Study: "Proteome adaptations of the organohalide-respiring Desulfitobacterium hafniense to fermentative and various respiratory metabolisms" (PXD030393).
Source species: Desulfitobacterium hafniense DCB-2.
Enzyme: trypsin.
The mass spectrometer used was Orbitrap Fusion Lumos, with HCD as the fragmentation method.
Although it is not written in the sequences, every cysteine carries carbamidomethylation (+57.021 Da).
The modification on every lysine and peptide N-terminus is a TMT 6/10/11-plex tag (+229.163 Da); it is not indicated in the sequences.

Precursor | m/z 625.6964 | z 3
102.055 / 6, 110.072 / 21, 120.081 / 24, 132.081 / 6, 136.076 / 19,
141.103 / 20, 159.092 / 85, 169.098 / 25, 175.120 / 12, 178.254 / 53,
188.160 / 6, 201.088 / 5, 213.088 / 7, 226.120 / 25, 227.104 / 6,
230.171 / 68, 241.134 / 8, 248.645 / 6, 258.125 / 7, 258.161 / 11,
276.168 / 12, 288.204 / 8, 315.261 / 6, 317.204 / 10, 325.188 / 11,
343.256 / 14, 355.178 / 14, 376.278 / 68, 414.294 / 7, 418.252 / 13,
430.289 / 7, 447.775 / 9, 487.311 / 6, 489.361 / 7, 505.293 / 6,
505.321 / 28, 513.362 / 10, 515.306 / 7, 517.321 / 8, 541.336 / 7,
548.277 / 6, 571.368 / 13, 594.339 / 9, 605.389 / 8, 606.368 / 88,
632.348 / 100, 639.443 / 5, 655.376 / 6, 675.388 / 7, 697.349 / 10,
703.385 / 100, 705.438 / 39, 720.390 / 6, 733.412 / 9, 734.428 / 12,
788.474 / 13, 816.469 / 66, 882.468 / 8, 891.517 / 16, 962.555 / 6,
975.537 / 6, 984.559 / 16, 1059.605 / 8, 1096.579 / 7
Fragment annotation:
m/z 376.278: y1+ +K
m/z 505.321: y2+ +E
m/z 606.368: y3+ +T
m/z 705.438: y4+ +V
m/z 891.517: y5+ +W
m/z 962.555: y6+ +A
m/z 1059.605: y7+ +P
m/z 317.204: b1+ +S
m/z 418.252: b2+ +T
m/z 517.321: b3+ +V
m/z 632.348: b4+ +D
m/z 703.385: b5+ +A
m/z 816.469: b6+ +I
m/z 984.559: b8+ +PA
m/z 487.311: y2-H2O+
m/z 675.388: a5+
m/z 788.474: a6+
m/z 141.103: int(PA-CO)
m/z 169.098: int(PA)
m/z 258.125: int(AW)
m/z 355.178: int(PAW)
m/z 102.055: imm. E
m/z 159.092: imm. W
m/z 230.171: intact tag
Candidates, best first:
1) STVDAIPAWVTEK - 0.99
Mods: only the fixed ones
Monoisotopic mass: 1874.0555 Da
Precursor mass error: +6.3 ppm
Matched intensity: 66%
Bonds covered: 12 of 12
Protein match: Glutamine synthetase catalytic region (Dhaf_0922, B8FY98)